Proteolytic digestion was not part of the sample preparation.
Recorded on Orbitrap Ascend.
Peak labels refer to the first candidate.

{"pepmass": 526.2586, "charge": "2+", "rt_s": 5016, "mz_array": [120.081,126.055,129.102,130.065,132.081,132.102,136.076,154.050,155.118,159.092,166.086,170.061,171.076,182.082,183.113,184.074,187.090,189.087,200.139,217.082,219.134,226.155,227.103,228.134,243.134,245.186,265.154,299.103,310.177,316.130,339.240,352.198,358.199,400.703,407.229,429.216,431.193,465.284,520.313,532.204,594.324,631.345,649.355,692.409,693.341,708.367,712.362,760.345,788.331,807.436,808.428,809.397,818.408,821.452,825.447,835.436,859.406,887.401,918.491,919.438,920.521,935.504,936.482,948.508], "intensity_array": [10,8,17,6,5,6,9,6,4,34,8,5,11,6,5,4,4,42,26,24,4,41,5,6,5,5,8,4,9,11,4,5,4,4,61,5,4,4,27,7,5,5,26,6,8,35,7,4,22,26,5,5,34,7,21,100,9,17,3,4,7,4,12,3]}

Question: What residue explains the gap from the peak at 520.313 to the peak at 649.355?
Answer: Gap of 129.042 observed, consistent with residue mass 129.043 for glutamate (E).

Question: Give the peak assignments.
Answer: [(182.082, "y_1 +Y"), (310.177, "y_2 +K"), (407.229, "y_3 +P"), (520.313, "y_4 +L"), (649.355, "y_5 +E"), (835.436, "y_6 +W"), (217.082, "b_2 +SE"), (532.204, "b_4 +WE"), (631.345, "y_5-H2O"), (818.408, "y_6-NH3"), (189.087, "a_2"), (226.155, "internal PK"), (243.134, "internal EL"), (316.130, "internal EW"), (339.240, "internal LPK"), (429.216, "internal WEL"), (136.076, "immonium Y"), (159.092, "immonium W")]

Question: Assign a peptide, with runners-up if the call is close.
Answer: {"SEWELPKY": "almost certain"}
Probably co-isolated: NLLTHIENV (2+), giving b_2 228.134, b_6 692.409, y_6 712.362, b_7 821.452, y_7 825.447